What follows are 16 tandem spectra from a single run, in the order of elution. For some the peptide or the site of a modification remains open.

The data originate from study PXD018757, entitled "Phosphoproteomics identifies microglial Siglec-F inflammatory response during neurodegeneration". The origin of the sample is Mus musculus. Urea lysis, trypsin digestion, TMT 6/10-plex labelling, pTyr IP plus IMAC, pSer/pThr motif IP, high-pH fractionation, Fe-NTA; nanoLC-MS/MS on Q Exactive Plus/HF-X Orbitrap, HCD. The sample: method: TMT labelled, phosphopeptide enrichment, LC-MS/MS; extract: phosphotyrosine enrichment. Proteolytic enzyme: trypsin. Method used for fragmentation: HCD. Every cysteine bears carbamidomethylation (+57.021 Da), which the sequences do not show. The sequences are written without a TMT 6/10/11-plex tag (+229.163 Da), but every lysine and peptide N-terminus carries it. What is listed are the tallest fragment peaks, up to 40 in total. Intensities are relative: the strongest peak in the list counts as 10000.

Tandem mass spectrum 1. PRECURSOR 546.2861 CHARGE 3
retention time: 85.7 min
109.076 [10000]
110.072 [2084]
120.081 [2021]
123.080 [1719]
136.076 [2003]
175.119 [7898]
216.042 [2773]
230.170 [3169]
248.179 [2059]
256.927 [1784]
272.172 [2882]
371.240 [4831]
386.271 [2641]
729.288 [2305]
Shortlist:
#1 RPGPGTLY(ph)DVPR, fair
#2 RPGPGT(ph)LYDVPR, speculative
From protein: Breast cancer anti-estrogen resistance protein 1 (Bcar1, Q61140)
Position in protein: 384-395
Marked peaks (first sequence):
175.119: y1
371.240: y3
230.170: tag ion
272.172: y2
216.042: Imm-Y(ph)
386.271: b1
136.076: Imm-Y

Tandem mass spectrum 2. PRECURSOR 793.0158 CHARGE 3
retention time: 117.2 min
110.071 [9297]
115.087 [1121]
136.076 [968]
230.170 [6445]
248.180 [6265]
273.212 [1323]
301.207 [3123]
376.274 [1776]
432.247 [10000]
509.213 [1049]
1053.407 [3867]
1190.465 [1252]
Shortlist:
#1 AMPPPS(ph)PSLHY(ph)STLSCSR, fair
#2 AMPPPSPS(ph)LHY(ph)STLSCSR, speculative
From protein: Protein shisa-7 (Shisa7, Q8C3Q5)
Position in protein: 299-316
Marked peaks (first sequence):
432.247: b2
110.071: Imm-H
230.170: tag ion
1053.407: y8
301.207: b1
273.212: a1
1190.465: y9
509.213: y4
136.076: Imm-Y

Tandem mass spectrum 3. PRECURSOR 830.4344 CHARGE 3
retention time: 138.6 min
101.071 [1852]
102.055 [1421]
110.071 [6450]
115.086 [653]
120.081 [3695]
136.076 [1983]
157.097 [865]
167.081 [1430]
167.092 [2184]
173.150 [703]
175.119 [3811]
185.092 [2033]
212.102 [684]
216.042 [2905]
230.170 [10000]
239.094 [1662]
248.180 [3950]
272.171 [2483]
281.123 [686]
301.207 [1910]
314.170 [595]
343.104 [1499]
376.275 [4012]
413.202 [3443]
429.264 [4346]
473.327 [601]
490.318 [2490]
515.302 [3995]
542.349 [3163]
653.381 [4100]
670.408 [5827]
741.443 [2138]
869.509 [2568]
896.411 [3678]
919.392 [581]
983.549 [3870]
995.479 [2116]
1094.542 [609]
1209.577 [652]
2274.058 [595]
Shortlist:
#1 AQIQAQNPSIDVVY(ph)YNK, firm
Elemental formula: C103[13C]8H176N25[15N]2O35P
From protein: Sideroflexin-3 (Sfxn3, Q91V61)
Position in protein: 303-319
Residues whose order the peaks leave open: P8-I10
Marked peaks:
230.170: tag ion
670.408: b4
429.264: b2
653.381: y3
376.275: y1
983.549: b7
896.411: y4
413.202: int PSID
542.349: b3
216.042: Imm-Y(ph)
869.509: b6
490.318: y2
741.443: b5
995.479: y5
185.092: int PS
136.076: Imm-Y
301.207: b1
101.071: Imm-Q
343.104: int VY(ph)
167.081: int PS-H2O
157.097: int PS-CO
212.102: int NP
1209.577: y7
1094.542: y6
314.170: int DVV

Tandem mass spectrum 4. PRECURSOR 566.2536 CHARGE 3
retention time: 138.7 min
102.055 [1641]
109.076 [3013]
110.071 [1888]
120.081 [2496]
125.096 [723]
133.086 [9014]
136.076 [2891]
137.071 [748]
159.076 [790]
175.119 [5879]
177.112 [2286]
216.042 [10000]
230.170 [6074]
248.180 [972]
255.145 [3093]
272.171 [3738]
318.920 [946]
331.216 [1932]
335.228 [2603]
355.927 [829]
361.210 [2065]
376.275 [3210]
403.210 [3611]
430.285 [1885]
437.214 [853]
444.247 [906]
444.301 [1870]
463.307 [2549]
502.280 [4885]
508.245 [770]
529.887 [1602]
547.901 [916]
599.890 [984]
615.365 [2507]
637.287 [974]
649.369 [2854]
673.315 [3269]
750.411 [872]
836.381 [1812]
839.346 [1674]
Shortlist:
#1 MM(ox)ESDY(ph)IVMPR, good
Elemental formula: C66[13C]4H115N15[15N]O24PS3
Residues whose order the peaks leave open: S4-D5
Marked peaks:
216.042: Imm-Y(ph)
230.170: tag ion
175.119: y1
502.280: y4
272.171: y2
403.210: y3
255.145: y2-NH3
136.076: Imm-Y
615.365: y5
361.210: b1
839.346: b5
102.055: Imm-E
637.287: b3
444.247: b2-CH4SO
508.245: b2

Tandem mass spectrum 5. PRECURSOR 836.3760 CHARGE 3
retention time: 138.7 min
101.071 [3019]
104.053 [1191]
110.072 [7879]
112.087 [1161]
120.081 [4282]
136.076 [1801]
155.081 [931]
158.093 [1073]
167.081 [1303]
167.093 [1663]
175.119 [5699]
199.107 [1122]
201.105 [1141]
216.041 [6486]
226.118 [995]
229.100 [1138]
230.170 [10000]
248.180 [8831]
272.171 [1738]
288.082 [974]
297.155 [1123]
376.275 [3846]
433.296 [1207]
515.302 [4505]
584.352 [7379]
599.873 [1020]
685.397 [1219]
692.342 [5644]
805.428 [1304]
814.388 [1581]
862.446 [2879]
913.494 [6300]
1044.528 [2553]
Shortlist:
#1 SSSSNLGADDGY(ph)MPMTPGAALR, good
Elemental formula: C98[13C]4H165N27[15N]O39PS2
From protein: Insulin receptor substrate 2 (Irs2, P81122)
Position in protein: 638-659
Residues whose order the peaks leave open: S1-N5, A8-Y12, P14-M15, P17-L21
Marked peaks:
230.170: tag ion
584.352: y6
216.041: Imm-Y(ph)
913.494: y9
175.119: y1
692.342: b5
862.446: b7
1044.528: y10
136.076: Imm-Y
805.428: b6
685.397: y7
104.053: Imm-M
112.087: Imm-R-NH3
297.155: int PGAA
158.093: y1-NH3
226.118: int PGA
288.082: int DDG

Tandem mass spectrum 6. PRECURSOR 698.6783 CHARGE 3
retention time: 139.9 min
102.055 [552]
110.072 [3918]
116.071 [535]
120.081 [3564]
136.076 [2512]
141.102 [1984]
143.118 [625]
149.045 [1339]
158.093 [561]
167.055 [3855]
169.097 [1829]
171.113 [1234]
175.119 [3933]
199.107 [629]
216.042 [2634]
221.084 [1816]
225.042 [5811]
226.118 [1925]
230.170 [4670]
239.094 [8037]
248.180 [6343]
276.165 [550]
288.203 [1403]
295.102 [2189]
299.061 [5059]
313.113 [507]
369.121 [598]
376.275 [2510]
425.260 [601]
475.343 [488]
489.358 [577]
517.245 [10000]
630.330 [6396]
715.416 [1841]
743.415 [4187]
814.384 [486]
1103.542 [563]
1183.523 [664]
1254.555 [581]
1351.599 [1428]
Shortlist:
#1 GDDLLPAGTEDY(ph)IHIR, firm
Elemental formula: C86[13C]4H142N22[15N]O32P
Residues whose order the peaks leave open: G1-D3, G8-I13
Marked peaks:
517.245: b3
630.330: b4
230.170: tag ion
743.415: b5
175.119: y1
110.072: Imm-H
216.042: Imm-Y(ph)
136.076: Imm-Y
226.118: int PAG
715.416: a5
1351.599: y11
288.203: y2
1183.523: y9
425.260: y3
1254.555: y10
158.093: y1-NH3
102.055: Imm-E

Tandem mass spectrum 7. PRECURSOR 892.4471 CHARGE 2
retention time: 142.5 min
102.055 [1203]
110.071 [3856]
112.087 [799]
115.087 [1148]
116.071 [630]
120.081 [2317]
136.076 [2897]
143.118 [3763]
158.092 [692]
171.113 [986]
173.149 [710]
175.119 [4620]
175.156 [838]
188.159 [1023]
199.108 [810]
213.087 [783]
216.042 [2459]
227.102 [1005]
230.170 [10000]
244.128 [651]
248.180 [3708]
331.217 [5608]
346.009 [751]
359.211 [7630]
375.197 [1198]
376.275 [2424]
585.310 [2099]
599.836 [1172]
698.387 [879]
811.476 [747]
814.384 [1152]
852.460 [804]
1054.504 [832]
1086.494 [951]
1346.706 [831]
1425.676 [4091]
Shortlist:
#1 EPELLY(ph)QNIAER, firm
Elemental formula: C73[13C]4H124N18[15N]O27P
From protein: SLIT and NTRK-like protein 2 (Slitrk2, Q810C0)
Position in protein: 752-763
Residues whose order the peaks leave open: P2-E3, Q7-I9, A10-E11
Marked peaks:
230.170: tag ion
359.211: b1
331.217: a1
175.119: y1
1425.676: y11
136.076: Imm-Y
216.042: Imm-Y(ph)
585.310: b3
102.055: Imm-E
375.197: y3
227.102: int PE
1086.494: y8
698.387: b4
1054.504: b6
199.108: int PE-CO
112.087: Imm-R-NH3
811.476: b5
158.092: y1-NH3

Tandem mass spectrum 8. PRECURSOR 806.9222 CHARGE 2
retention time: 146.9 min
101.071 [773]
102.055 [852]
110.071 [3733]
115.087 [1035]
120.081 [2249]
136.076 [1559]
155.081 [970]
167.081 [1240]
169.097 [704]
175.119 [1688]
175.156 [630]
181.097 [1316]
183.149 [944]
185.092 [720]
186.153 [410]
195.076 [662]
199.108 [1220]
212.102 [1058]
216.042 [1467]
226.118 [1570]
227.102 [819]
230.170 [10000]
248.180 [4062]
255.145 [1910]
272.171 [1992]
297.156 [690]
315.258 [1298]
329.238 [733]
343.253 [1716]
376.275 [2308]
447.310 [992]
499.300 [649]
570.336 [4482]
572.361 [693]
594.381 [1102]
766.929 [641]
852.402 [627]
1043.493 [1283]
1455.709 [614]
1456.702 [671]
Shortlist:
#1 ITQY(ph)LDAGGIPR, firm
Elemental formula: C66[13C]4H115N17[15N]O23P
From protein: Calcium/calmodulin-dependent protein kinase type II subunit alpha (Camk2a, P11798)
Position in protein: 434-445
Residues whose order the peaks leave open: T2-Q3, Y4-D6, G8-I10
Marked peaks:
230.170: tag ion
570.336: y6
272.171: y2
255.145: y2-NH3
343.253: b1
175.119: y1
136.076: Imm-Y
216.042: Imm-Y(ph)
315.258: a1
1043.493: b6
101.071: Imm-Q
572.361: b3
499.300: y5

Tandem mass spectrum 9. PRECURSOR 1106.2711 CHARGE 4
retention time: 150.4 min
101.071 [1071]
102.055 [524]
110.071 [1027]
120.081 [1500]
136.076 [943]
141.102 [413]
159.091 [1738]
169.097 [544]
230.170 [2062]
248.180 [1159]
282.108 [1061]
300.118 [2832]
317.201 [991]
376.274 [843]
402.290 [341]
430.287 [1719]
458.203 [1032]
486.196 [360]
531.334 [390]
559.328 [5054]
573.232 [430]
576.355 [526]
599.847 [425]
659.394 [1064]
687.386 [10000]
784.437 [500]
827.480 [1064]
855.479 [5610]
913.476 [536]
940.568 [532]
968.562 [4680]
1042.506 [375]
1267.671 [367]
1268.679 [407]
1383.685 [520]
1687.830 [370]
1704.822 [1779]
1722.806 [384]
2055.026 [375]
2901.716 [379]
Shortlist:
#1 SIEQPALPSDWSEQNSAFFQQPSHGGNLETREPT(ph)NTL, speculative
#2 SIEQPALPSDWSEQNSAFFQQPSHGGNLETREPTNT(ph)L, speculative
#3 SIEQPALPSDWSEQNSAFFQQPSHGGNLET(ph)REPTNTL, speculative
From protein: Glutamate receptor-interacting protein 1 (Grip1, Q925T6)
Position in protein: 1091-1127
Marked peaks (first sequence):
687.386: b4
855.479: b6
559.328: b3
968.562: b7
300.118: int PSD
230.170: tag ion
1704.822: y16-H3PO4
159.091: Imm-W
430.287: b2
120.081: Imm-F
101.071: Imm-Q
659.394: a4
827.480: a6
282.108: int PSD-H2O
110.071: Imm-H
317.201: b1
169.097: int PA
913.476: y8-H3PO4
940.568: a7
102.055: Imm-E
1383.685: y13-H3PO4
784.437: b5
573.232: int PSDWS
141.102: int PA-CO
1268.679: b10 13C
531.334: a3
1042.506: y9-H3PO4
1267.671: b10
486.196: int PSDW
402.290: a2

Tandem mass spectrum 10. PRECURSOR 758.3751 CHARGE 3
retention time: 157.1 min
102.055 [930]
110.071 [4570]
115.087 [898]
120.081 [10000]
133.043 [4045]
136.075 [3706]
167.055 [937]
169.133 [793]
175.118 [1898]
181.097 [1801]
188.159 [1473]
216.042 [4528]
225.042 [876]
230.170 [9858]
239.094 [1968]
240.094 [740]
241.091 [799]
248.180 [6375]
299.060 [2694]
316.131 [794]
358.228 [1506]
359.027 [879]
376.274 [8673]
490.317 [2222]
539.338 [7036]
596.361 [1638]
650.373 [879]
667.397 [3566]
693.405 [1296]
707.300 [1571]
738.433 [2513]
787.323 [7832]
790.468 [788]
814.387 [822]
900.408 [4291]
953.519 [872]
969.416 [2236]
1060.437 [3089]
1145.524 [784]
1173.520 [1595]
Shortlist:
#1 QY(ph)ADICLFNTAQYK, firm
Elemental formula: C94[13C]8H156N21[15N]2O31PS
From protein: Beta-arrestin-1 (Arrb1, Q8BWG8)
Position in protein: 237-250
Residues whose order the peaks leave open: Y2-D4, N9-T10
Marked peaks:
120.081: Imm-F
230.170: tag ion
376.274: y1
787.323: b4
539.338: y2
216.042: Imm-Y(ph)
900.408: b5
133.043: Imm-C(cam)
136.075: Imm-Y
667.397: y3
1060.437: b6
738.433: y4
1173.520: b7
358.228: b1
650.373: y3-NH3
953.519: y6
1145.524: a7

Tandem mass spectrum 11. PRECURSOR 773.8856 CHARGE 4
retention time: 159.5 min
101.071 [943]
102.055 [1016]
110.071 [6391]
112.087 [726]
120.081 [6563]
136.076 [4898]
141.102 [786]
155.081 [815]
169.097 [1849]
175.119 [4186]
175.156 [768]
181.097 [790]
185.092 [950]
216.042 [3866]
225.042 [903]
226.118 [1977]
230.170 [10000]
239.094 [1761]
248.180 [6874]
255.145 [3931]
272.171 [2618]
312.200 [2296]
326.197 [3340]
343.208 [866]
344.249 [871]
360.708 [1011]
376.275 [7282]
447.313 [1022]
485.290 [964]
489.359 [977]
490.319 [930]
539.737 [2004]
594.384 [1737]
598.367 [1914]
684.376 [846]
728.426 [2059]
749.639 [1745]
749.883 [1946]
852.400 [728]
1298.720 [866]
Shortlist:
#1 RQHS(ph)Y(ph)DTFVDLQKEEAALAPR, good
Elemental formula: C124[13C]8H210N34[15N]2O45P2
From protein: Glutamate receptor ionotropic, NMDA 2B (Grin2b, Q01097)
Position in protein: 1300-1320
Residues whose order the peaks leave open: R1-H3, S4-E15, A16-L18
Marked peaks:
230.170: tag ion
120.081: Imm-F
110.071: Imm-H
136.076: Imm-Y
175.119: y1
255.145: y2-NH3
216.042: Imm-Y(ph)
326.197: b3++
272.171: y2
539.737: b6-H3PO4++
598.367: y6
102.055: Imm-E
360.708: b4-H3PO4++
101.071: Imm-Q
343.208: y3
112.087: Imm-R-NH3

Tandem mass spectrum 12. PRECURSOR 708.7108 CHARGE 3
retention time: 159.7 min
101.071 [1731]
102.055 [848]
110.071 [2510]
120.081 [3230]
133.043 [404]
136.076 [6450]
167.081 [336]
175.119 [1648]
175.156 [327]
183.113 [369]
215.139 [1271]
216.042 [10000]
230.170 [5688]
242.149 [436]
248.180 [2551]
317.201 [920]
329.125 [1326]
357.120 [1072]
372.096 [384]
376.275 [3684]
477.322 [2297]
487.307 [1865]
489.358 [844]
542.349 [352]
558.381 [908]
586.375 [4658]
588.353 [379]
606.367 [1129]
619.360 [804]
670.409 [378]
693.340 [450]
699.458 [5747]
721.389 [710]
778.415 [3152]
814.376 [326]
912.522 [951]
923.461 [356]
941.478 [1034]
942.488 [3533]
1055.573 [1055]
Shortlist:
#1 SLGVLY(ph)LQYGDETK, firm
Elemental formula: C88[13C]8H153N18[15N]2O31P
Residues whose order the peaks leave open: L2-G3
Marked peaks:
216.042: Imm-Y(ph)
136.076: Imm-Y
699.458: b5
230.170: tag ion
586.375: b4
376.275: y1
942.488: b6
778.415: y5
477.322: y2
487.307: b3
101.071: Imm-Q
329.125: int LY(ph)-CO
606.367: y3
357.120: int LY(ph)
1055.573: b7
941.478: y6
317.201: b1
558.381: a4
102.055: Imm-E
721.389: y4
242.149: int LQ
588.353: y3-H2O
923.461: y6-H2O

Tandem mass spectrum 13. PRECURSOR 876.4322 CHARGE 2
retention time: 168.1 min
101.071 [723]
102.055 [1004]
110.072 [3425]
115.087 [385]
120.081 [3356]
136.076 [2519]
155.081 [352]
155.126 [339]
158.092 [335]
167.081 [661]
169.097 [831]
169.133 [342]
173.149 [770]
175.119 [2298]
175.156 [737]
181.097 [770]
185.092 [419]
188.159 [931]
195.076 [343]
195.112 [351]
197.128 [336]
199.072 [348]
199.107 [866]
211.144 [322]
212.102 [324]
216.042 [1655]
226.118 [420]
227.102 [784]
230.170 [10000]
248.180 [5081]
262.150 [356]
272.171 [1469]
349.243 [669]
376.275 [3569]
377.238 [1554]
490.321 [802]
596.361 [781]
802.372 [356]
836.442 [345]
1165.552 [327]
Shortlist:
#1 FLYY(ph)EMGYK, tentative
#2 FLY(ph)YEMGYK, tentative
From protein: Glycerol-3-phosphate dehydrogenase, mitochondrial (Gpd2, Q64521)
Position in protein: 598-606
Marked peaks (first sequence):
230.170: tag ion
376.275: y1
120.081: Imm-F
136.076: Imm-Y
216.042: Imm-Y(ph)
377.238: b1
102.055: Imm-E
490.321: b2
596.361: y3
349.243: a1

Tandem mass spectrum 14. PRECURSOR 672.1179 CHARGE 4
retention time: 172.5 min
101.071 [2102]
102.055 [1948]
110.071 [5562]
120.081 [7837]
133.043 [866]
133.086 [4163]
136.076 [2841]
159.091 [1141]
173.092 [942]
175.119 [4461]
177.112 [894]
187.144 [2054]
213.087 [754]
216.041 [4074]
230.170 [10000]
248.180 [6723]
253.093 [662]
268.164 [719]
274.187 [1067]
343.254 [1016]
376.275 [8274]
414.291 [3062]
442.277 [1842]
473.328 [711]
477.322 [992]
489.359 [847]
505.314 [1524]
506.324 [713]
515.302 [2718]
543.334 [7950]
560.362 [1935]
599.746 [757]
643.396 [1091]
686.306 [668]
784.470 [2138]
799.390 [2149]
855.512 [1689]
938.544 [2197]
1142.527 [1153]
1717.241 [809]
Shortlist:
#1 LAEQIATLCATLKEY(ph)PAVR, good
Elemental formula: C111[13C]8H200N27[15N]2O36PS
From protein: Syntaxin-binding protein 1 (Stxbp1, O08599)
Position in protein: 172-190
Residues whose order the peaks leave open: Q4-I5, T7-Y15, P16-A17
Marked peaks:
230.170: tag ion
543.334: b3
175.119: y1
216.041: Imm-Y(ph)
414.291: b2
136.076: Imm-Y
938.544: b7-H2O
784.470: b5
101.071: Imm-Q
102.055: Imm-E
442.277: y4
855.512: b6
274.187: y2
343.254: b1
133.043: Imm-C(cam)
268.164: int PAV

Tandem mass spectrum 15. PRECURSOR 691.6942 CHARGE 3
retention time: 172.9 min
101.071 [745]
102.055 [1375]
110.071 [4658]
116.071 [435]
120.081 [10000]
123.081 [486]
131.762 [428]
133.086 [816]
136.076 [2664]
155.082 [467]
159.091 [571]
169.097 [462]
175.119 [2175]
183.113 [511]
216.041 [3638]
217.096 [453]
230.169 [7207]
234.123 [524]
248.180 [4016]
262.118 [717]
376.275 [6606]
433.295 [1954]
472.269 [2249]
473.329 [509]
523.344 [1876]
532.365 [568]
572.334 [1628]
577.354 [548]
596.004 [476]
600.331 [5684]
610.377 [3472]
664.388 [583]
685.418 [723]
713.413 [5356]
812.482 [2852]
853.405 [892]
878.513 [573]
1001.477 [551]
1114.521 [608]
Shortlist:
#1 GGQQLVFNFY(ph)SFK, firm
Elemental formula: C90[13C]8H144N19[15N]2O26P
From protein: Ankyrin-3 (Ank3, G5E8K5)
Position in protein: 1380-1392
Residues whose order the peaks leave open: G1-Q3, N8-F9
Marked peaks:
120.081: Imm-F
230.169: tag ion
376.275: y1
600.331: b4
713.413: b5
216.041: Imm-Y(ph)
610.377: y3
812.482: b6
136.076: Imm-Y
472.269: b3
523.344: y2
572.334: a4
853.405: y4
101.071: Imm-Q
685.418: a5
262.118: int FN
1114.521: y6
234.123: int FN-CO

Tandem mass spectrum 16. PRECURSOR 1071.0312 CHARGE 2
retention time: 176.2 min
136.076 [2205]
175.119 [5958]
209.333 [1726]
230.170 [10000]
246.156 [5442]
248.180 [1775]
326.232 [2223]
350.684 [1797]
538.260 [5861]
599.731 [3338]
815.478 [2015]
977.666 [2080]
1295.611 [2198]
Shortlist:
#1 GGTGVTLFVALY(ph)DYEAR, good
Elemental formula: C92[13C]4H147N21[15N]O31P
From protein: Tyrosine-protein kinase Fyn (Fyn, P39688)
Position in protein: 80-96
Residues whose order the peaks leave open: G1-L7, F8-D13, Y14-E15
Marked peaks:
230.170: tag ion
175.119: y1
538.260: y4
246.156: y2
136.076: Imm-Y
815.478: b7